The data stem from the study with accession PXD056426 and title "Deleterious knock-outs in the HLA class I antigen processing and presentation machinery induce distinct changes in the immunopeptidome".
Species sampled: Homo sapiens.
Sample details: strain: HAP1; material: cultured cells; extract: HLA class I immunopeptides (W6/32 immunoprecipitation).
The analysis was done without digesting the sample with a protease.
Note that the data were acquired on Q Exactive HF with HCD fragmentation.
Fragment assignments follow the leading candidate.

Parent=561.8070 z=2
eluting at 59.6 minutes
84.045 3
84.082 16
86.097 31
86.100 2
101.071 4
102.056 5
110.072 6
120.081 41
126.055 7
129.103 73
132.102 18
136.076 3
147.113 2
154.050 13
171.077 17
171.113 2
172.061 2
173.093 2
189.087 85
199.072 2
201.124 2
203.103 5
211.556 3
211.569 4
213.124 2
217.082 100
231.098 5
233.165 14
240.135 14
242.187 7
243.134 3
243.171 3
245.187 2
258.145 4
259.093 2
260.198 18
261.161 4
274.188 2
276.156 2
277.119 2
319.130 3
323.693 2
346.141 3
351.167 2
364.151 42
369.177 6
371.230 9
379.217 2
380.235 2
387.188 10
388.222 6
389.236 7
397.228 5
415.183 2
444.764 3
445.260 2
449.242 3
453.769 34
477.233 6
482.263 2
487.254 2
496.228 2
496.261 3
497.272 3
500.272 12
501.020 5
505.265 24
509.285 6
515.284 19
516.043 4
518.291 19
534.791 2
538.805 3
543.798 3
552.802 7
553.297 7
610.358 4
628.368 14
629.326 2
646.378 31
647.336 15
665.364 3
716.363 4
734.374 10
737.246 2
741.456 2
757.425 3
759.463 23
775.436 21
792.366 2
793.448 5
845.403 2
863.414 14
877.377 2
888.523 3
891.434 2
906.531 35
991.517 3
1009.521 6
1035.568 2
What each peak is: 84.05 immonium E-H2O; 84.08 immonium K-NH3; 86.10 immonium L/I; 102.06 immonium E; 120.08 immonium F; 132.10 y1; 189.09 a2; 199.07 b2-H2O; 217.08 b2; 231.10 internal EE-CO; 233.17 internal FL-CO; 240.14 internal KE-H2O; 242.19 y2-H2O; 243.17 y2-NH3; 258.15 internal KE; 259.09 internal EE; 260.20 y2; 261.16 internal FL; 277.12 internal EF; 323.69 y5 2+; 346.14 b3-H2O; 364.15 b3; 369.18 internal KEE-H2O; 371.23 y3-H2O; 380.24 y6 2+; 387.19 internal KEE; 389.24 y3; 444.76 y7-H2O 2+; 445.26 y7-NH3 2+; 449.24 a4; 453.77 y7 2+; 477.23 b4; 487.25 b8-H2O 2+; 496.26 b8 2+; 500.27 y4-H2O; 509.29 y8-H2O 2+; 515.28 internal KEEK; 552.80 p-H2O 2+; 553.30 p-NH3 2+; 628.37 y5-H2O; 646.38 y5; 716.36 b6-H2O; 734.37 b6; 741.46 y6-H2O; 759.46 y6; 845.40 b7-H2O; 863.41 b7; 888.52 y7-H2O; 906.53 y7; 991.52 b8; 1035.57 y8
Putative IDs:
1) SEFLKEEKL, very strong, 99%
PTMs: none
Theoretical neutral mass: 1121.5968 Da
Error: +2.3 ppm
Bond coverage: 7 of 8
Species: Homo sapiens
Measured neutral mass: 1121.599 Da
Order not fixed by the main ion series: K5-E6